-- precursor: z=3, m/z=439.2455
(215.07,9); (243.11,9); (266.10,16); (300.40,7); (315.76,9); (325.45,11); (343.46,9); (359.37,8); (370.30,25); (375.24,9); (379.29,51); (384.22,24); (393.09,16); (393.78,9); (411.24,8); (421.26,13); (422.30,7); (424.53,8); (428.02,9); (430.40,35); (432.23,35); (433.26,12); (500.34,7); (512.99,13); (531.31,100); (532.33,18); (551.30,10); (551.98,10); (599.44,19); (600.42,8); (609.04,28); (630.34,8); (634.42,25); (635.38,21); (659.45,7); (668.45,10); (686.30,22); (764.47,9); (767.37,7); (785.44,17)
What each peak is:
y5 531.31
y4 432.23
y11^2 609.04
b7-18^2 384.22
b6 686.30
b5 599.44
y5 iso1 532.33
b7 785.44
b7^2 393.09
y4 iso1 433.26
y10^2 551.30
y6^2 315.76
b2 215.07
y6 630.34
y7^2 359.37
b5 iso1 600.42
b9^2 500.34
b5^2 300.40
b7-18 767.37
Peptide matches:
* VDRLN[Deamidated]SVVDAVK [95%]
Elemental formula: C56H98N16O20
Precursor error: +0.3 ppm
Explained intensity: 54%
Bond coverage: 7 of 11
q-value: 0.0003
Protein: UPF0478 protein SAV1739 (SAV1739, Q99TC5)
Location: 73-84
Protein's organism: Staphylococcus aureus
Precursor neutral mass: 1314.715 Da
Residues the ladder does not order: R3-N5, A10-K12

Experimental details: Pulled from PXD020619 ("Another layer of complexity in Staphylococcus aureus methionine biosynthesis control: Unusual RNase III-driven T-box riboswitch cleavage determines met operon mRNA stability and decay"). The sample was sourced from Staphylococcus aureus subsp. aureus str. Newman. Proteolysis was carried out with trypsin. Peptide fragmentation: CID. Fragment tolerance: 0.5 m/z.